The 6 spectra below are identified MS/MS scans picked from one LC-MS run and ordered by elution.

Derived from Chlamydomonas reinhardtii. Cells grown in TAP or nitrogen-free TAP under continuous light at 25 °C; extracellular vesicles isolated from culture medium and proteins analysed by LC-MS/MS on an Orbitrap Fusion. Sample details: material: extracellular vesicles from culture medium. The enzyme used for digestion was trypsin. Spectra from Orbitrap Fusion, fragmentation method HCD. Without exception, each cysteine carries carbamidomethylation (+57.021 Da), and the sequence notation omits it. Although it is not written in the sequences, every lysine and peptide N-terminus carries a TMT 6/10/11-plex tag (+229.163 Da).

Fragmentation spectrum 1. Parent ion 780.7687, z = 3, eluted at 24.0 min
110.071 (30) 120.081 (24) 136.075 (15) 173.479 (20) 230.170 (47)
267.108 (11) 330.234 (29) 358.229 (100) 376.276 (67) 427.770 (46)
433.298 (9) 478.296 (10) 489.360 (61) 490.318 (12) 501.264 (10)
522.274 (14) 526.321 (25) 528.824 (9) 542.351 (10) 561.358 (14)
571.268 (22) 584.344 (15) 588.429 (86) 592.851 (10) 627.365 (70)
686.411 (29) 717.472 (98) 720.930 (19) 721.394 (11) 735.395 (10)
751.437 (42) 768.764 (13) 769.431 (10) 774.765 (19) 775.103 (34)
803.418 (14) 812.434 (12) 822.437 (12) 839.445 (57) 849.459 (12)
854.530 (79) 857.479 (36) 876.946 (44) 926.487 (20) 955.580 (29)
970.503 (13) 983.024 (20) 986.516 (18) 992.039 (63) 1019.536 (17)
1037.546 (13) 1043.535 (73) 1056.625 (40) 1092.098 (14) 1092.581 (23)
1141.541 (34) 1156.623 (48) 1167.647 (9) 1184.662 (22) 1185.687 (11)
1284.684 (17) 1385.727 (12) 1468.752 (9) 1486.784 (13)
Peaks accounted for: {"y1 +K": 376.276, "y2 +I": 489.360, "y3 +V": 588.429, "y4 +E": 717.472, "y5 +H": 854.530, "y5 2+": 427.770, "y6 +T": 955.580, "y6 2+": 478.296, "y7 +T": 1056.625, "y7 2+": 528.824, "y8 2+ +Q": 592.851, "y11 2+ +FGL": 751.437, "y13 2+ +PD": 857.479, "y16 2+ +PAT": 992.039, "b1 +Q": 358.229, "b3 +PA": 526.321, "b4 +T": 627.365, "b6 +PD": 839.445, "b7 +F": 986.516, "b8 +G": 1043.535, "b9 +L": 1156.623, "b10 +Q": 1284.684, "b11 +T": 1385.727, "b12 +T": 1486.784, "b13 2+ +H": 812.434, "b14 2+ +E": 876.946, "b15 2+ +V": 926.487, "b16 2+ +I": 983.024, "y8-NH3": 1167.647, "b12-H2O": 1468.752, "b13-H2O 2+": 803.418, "a1": 330.234, "precursor-H2O 3+": 774.765, "precursor-NH3 3+": 775.103, "internal HE": 267.108, "imm(H)": 110.071, "imm(F)": 120.081, "tag ion": 230.170}
Hits:
1. QPATPDFGLQTTHEVIK	99%
Monoisotopic mass: 2339.2891 Da
From protein: Uncharacterized protein (CHLRE_16g657350v5, A8J8I4)

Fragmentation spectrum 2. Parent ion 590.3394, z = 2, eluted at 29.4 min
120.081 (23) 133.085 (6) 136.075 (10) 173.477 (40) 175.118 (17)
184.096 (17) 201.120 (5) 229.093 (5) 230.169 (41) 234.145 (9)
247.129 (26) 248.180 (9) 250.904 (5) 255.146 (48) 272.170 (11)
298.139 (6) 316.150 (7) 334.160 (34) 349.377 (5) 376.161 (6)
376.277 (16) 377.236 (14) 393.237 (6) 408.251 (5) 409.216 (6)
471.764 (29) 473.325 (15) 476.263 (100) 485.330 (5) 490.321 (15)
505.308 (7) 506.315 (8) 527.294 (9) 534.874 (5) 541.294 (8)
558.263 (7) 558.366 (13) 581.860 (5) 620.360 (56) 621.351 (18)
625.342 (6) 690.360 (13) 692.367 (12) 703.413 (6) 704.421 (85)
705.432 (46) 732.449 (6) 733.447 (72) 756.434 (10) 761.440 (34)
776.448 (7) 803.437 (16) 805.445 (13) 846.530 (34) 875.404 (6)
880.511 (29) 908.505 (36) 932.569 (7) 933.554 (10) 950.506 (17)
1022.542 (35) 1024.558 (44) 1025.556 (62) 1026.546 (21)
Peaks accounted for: {"y1 +R": 175.118, "y2 +P": 272.170, "y4 +GF": 476.263, "y6 +VD": 690.360, "y7 +L": 803.437, "b1 +F": 377.236, "b2 +L": 490.321, "b4 +VD": 704.421, "b5 +G": 761.440, "b6 +F": 908.505, "y2-NH3": 255.146, "a5": 733.447, "a6": 880.511, "imm(F)": 120.081, "tag ion": 230.169}
Hits:
1. FLVDGFPR	98%
Monoisotopic mass: 1178.6651 Da
From protein: Guanylate kinase 1 (CHLRE_08g377350v5, A0A2K3DHS7)

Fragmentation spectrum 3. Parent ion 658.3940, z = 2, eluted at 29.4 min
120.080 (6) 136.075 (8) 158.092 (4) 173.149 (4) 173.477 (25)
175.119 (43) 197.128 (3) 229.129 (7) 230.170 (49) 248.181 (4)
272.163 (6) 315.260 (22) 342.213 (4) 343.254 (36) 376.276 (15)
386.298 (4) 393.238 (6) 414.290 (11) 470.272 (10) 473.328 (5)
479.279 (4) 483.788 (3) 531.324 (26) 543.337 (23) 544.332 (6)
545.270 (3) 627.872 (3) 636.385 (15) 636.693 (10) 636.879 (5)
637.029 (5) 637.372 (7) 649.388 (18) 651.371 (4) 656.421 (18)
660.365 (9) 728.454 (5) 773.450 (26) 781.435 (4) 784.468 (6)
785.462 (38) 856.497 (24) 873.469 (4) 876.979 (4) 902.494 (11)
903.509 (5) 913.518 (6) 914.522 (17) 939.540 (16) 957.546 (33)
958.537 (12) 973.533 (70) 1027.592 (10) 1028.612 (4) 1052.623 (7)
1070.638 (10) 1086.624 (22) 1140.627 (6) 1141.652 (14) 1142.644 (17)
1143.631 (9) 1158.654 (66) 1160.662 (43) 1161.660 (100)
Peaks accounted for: {"y1 +R": 175.119, "y5": 531.324, "y6 +E": 660.365, "y7 +L": 773.450, "y8 +E": 902.494, "y9 +A": 973.533, "b1 +I": 343.254, "b2 +A": 414.290, "b3 +E": 543.337, "b4 +L": 656.421, "b5 +E": 785.462, "b6 +A": 856.497, "b7 +T": 957.546, "b8 +L": 1070.638, "b9 +A": 1141.652, "y1-NH3": 158.092, "y2-NH3": 229.129, "y3-NH3": 342.213, "b7-H2O": 939.540, "b8-H2O": 1052.623, "a1": 315.260, "a2": 386.298, "precursor-H2O 2+": 649.388, "tag ion": 230.170}
Hits:
1. IAELEATLAR	99%
Monoisotopic mass: 1314.7710 Da
From protein: VHS domain-containing protein (CHLRE_06g302600v5, A0A2K3DR27)

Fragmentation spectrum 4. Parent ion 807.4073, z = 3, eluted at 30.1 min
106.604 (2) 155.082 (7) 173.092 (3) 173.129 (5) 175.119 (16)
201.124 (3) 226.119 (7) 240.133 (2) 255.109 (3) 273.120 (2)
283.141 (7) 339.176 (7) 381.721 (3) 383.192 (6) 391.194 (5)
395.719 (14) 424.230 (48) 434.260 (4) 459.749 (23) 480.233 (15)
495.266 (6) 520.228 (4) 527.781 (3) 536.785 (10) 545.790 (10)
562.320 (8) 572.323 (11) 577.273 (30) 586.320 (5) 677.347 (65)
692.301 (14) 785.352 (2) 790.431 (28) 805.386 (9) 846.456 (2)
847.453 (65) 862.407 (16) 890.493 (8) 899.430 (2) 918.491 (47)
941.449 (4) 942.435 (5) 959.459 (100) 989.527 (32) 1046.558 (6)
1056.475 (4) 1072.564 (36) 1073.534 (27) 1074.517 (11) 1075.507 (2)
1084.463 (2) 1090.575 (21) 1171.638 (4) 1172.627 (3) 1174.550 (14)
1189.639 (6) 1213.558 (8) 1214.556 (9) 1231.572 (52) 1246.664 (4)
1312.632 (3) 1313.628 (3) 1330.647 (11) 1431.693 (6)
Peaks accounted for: {"y1 +R": 175.119, "y3 +TD": 391.194, "y4 +W": 577.273, "y5 +D": 692.301, "y6 +L": 805.386, "y7 +G": 862.407, "y8 +P": 959.459, "y8 2+": 480.233, "y10 +TN": 1174.550, "y11 +G": 1231.572, "y12 +V": 1330.647, "y13 +T": 1431.693, "b2 +GF": 434.260, "b3 +Q": 562.320, "b4 +D": 677.347, "b5 +L": 790.431, "b6 +G": 847.453, "b7 +A": 918.491, "b8 +A": 989.527, "b9 +T": 1090.575, "b10 +V": 1189.639, "b11 +G": 1246.664, "y2-NH3": 273.120, "y8-H2O": 941.449, "y8-NH3": 942.435, "y9-NH3": 1056.475, "y11-H2O": 1213.558, "y11-NH3": 1214.556, "y12-H2O": 1312.632, "b9-H2O": 1072.564, "b10-H2O": 1171.638, "b10-NH3": 1172.627, "a7": 890.493, "internal PG": 155.082, "internal AT": 173.092, "internal TV-CO": 173.129, "internal TV": 201.124, "internal PGLD": 383.192, "y12-H2O iso1": 1313.628}
Hits:
1. GFQDLGAATVGTNPGLDWTDR	99%
Monoisotopic mass: 2419.1971 Da
From protein: ABC transporter domain-containing protein (CHLRE_14g613950v5, A0A2K3CXF3)

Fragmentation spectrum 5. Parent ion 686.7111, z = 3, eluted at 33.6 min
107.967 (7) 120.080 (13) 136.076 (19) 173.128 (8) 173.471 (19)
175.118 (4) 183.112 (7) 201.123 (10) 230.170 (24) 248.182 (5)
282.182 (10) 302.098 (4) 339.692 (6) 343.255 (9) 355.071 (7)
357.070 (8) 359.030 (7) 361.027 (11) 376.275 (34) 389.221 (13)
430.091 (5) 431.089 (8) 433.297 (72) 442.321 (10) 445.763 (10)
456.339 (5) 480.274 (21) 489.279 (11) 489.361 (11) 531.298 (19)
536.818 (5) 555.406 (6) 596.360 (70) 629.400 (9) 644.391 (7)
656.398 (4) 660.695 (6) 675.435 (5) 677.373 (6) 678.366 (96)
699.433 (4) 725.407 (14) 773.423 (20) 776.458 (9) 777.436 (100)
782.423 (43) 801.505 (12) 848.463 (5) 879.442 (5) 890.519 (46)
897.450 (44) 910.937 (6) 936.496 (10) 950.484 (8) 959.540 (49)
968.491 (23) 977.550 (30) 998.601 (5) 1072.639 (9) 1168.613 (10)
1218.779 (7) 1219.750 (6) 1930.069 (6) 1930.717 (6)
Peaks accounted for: {"y1 +K": 376.275, "y2 +G": 433.297, "y3 +Y": 596.360, "y4 +E": 725.407, "y5 +G": 782.423, "y6 +D": 897.450, "y7 +A": 968.491, "y9 +SL": 1168.613, "b3 +DSV": 531.298, "b4 +F": 678.366, "b5 +V": 777.436, "b6 +I": 890.519, "b7 +S": 977.550, "y6-H2O": 879.442, "y7-H2O": 950.484, "y14-H2O 2+": 848.463, "b7-H2O": 959.540, "internal IS-CO": 173.128, "internal IS-H2O": 183.112, "internal IS": 201.123, "internal DGE": 302.098, "imm(F)": 120.080, "imm(Y)": 136.076, "tag ion": 230.170}
Hits:
1. DSVFVISLADGEYGK	99%
Monoisotopic mass: 2057.1087 Da
From protein: Methanethiol oxidase (CHLRE_13g585000v5, A0A2K3D0M7)

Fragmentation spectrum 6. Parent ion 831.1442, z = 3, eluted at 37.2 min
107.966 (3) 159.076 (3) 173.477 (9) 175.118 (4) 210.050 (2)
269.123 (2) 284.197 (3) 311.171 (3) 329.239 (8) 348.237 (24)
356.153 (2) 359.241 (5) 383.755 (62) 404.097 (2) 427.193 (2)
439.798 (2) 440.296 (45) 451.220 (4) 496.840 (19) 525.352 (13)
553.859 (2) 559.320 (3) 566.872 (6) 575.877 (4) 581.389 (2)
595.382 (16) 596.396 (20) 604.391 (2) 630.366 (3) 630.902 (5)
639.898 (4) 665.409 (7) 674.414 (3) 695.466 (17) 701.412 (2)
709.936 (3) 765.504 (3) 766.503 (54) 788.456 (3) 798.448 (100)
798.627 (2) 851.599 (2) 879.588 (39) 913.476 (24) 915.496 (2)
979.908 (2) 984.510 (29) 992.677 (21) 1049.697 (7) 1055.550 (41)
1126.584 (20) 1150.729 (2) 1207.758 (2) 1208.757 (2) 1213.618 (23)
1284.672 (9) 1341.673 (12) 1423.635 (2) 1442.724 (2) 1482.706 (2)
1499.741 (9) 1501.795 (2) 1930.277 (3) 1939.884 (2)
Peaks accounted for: {"y1 +R": 175.118, "y3 +AL": 359.241, "y5 +AE": 559.320, "y6 +A": 630.366, "y8 +PA": 798.448, "y9 +D": 913.476, "y10 +A": 984.510, "y11 +A": 1055.550, "y12 +A": 1126.584, "y13 +S": 1213.618, "y14 +A": 1284.672, "y15 +G": 1341.673, "y16 +T": 1442.724, "y17 +G": 1499.741, "b1 +V": 329.239, "b4 +PAV": 596.396, "b5 +V": 695.466, "b6 +A": 766.503, "b7 +L": 879.588, "b8 +L": 992.677, "b9 +G": 1049.697, "b10 +T": 1150.729, "b11 +G": 1207.758, "y17-NH3": 1482.706, "internal GT": 159.076, "internal VAL": 284.197, "internal PAAA": 311.171, "b11 iso1": 1208.757}
Hits:
1. VPAVVALLGTGASAAADPAAAEALR	99%
Monoisotopic mass: 2490.4009 Da
From protein: ADP-ribosylglycohydrolase (CHLRE_11g477950v5, A0A2K3D8I0)